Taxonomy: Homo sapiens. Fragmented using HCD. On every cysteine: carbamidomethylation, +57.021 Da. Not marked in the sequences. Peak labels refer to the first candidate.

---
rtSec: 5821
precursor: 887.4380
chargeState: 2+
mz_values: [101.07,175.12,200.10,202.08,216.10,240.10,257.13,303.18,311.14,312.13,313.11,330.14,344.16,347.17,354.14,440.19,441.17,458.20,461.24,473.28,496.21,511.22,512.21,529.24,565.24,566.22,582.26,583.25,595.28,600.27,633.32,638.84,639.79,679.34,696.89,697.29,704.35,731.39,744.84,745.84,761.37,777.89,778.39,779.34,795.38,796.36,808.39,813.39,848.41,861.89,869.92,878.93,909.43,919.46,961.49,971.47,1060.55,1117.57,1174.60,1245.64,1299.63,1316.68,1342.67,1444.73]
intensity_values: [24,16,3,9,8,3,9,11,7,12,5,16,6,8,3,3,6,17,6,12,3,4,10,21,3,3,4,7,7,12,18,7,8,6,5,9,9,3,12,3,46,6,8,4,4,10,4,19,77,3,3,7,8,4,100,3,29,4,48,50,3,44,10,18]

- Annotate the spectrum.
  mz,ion
175.12,y1 +R
303.18,y2 +Q
473.28,y4 +GL
633.32,y5 +C
704.35,y6 +A
761.37,y7 +G
848.41,y8 +S
961.49,y9 +L
1060.55,y10 +V
1174.60,y11 +N
1245.64,y12 +A
1316.68,y13 +A
1444.73,y14 +Q
202.08,b2 +NS
330.14,b3 +Q
458.20,b4 +Q
529.24,b5 +A
600.27,b6 +A
813.39,b8 +NV
777.89,y15-H2O^2
778.39,y15-NH3^2
312.13,b3-H2O
313.11,b3-NH3
440.19,b4-H2O
441.17,b4-NH3
511.22,b5-H2O
512.21,b5-NH3
582.26,b6-H2O
583.25,b6-NH3
697.29,b7-NH3
795.38,b8-H2O
796.36,b8-NH3
878.93,precursor-NH3^2
200.10,internal QA
216.10,internal SQ
257.13,internal QQ
344.16,internal SQQ
101.07,imm Q

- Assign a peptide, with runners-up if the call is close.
  NSQQAANVLSGACGLQR [confident]